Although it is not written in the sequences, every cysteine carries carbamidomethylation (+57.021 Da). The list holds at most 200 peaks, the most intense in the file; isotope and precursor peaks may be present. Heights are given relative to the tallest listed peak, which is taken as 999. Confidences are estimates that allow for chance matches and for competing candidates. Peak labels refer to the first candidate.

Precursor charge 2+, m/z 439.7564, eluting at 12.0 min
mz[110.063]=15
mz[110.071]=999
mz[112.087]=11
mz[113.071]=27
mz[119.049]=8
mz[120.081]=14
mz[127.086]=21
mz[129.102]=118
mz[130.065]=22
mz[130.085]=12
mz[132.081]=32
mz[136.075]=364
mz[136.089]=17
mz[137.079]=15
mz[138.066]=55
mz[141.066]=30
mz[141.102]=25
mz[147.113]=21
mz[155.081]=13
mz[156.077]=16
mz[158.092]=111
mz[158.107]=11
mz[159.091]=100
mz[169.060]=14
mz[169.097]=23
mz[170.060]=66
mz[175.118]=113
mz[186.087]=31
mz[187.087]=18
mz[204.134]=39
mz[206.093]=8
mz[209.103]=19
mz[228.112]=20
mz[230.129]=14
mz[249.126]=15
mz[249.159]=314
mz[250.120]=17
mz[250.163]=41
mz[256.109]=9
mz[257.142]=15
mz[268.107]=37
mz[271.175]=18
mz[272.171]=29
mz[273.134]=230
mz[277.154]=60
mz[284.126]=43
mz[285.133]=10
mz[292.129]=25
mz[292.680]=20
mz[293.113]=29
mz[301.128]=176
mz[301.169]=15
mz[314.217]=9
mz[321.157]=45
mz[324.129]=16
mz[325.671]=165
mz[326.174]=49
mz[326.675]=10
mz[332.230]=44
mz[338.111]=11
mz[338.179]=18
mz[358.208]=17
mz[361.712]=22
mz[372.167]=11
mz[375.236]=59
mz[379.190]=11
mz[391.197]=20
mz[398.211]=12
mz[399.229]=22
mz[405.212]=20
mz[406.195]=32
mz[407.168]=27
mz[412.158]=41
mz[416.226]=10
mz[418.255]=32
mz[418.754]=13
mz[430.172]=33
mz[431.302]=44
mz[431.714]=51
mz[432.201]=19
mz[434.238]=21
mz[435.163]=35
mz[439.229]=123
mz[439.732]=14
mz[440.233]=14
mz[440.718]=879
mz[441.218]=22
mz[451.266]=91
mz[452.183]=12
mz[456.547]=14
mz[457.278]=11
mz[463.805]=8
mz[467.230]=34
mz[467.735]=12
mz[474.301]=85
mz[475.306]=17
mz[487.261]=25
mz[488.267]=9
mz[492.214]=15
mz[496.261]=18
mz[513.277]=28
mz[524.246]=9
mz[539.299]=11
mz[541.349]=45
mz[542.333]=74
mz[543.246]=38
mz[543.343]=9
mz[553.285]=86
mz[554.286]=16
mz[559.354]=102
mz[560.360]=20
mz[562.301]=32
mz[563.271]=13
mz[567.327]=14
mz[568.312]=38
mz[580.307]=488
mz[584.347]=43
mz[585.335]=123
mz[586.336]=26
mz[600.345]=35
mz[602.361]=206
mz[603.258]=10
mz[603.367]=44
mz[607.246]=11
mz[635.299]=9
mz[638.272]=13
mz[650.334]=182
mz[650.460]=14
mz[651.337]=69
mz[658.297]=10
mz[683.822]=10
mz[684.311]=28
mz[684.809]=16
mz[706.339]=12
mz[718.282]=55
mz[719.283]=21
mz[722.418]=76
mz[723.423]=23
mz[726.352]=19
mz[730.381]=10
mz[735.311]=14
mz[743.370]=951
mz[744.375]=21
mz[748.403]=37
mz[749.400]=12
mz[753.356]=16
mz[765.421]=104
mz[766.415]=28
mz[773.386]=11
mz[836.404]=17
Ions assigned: y1 = 147.11, y2 = 204.13, y3 = 375.24, y4 = 474.30, y5 = 602.36, y6 = 765.42, b2 = 277.15, b3 = 405.21, y1-H2O = 129.10, y1-NH3 = 130.09, y3-NH3 = 358.21, y4-NH3 = 457.28, y5-NH3 = 585.34, y6-NH3 = 748.40, a2 = 249.16, Y immonium = 136.08, Y immonium isotope = 137.08, a2 isotope = 250.16, y4 isotope = 475.31, y5-NH3 isotope = 586.34, y5 isotope = 603.37, y6-NH3 isotope = 749.40
First choice: LYQVK(+43.01)GK [favoured]
Neutral mass: 877.498 Da

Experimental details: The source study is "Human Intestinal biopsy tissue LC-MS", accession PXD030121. Organism(s): Homo sapiens. Conditions of this sample: material: colon biopsy tissue; clinical group: severe ulcerative colitis; treatment: none (no infliximab history). Digestion protease: trypsin. Note that the data were acquired on Orbitrap Exploris 480 with HCD fragmentation.